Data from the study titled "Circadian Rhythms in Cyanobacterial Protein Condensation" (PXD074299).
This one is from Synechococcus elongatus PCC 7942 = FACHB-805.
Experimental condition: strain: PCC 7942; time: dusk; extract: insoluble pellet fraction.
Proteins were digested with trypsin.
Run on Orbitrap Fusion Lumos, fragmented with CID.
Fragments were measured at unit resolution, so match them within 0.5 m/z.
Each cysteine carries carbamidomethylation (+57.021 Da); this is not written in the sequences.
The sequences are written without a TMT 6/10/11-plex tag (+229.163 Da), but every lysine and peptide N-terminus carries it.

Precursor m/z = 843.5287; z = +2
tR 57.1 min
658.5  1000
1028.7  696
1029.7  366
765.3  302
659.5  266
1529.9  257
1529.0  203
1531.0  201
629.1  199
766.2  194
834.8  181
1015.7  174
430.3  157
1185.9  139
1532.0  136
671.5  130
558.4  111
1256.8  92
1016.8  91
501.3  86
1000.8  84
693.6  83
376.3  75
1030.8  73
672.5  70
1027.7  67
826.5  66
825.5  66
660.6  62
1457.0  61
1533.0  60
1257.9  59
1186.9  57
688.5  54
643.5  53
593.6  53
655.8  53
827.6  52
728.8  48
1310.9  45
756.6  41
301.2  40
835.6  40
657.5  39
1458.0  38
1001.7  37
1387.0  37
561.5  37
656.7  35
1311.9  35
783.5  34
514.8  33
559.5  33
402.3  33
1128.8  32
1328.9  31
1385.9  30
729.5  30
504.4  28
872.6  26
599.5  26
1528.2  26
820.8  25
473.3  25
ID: AEAGLKPGQK
Conf.: very high, 99%
Mods: only the fixed ones | Formula: C67[13C]12H135N16[15N]3O20 | Calculated monoisotopic mass: 1685.0444 Da | Precursor error: -0.9 ppm | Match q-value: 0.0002 | Taxon: Synechococcus sp. | Measured neutral mass: 1685.043 Da
Ions assigned:
- 301.2: b1
- 376.3: y1
- 402.3: a2
- 430.3: b2
- 473.3: a3
- 501.3: b3
- 504.4: y2
- 558.4: b4
- 559.5: b4 M+1
- 561.5: y3
- 593.6: y7²⁺
- 629.1: y8²⁺
- 643.5: a5
- 658.5: y4
- 659.5: y4 M+1
- 671.5: b5
- 672.5: b5 M+1
- 693.6: y9²⁺
- 834.8: precursor-H2O²⁺
- 1000.8: a6
- 1015.7: y5
- 1016.8: y5 M+1
- 1028.7: b6
- 1029.7: b6 M+1
- 1128.8: y6
- 1185.9: y7
- 1186.9: y7 M+1
- 1256.8: y8
- 1257.9: y8 M+1
- 1310.9: b9
- 1311.9: b9 M+1
- 1385.9: y9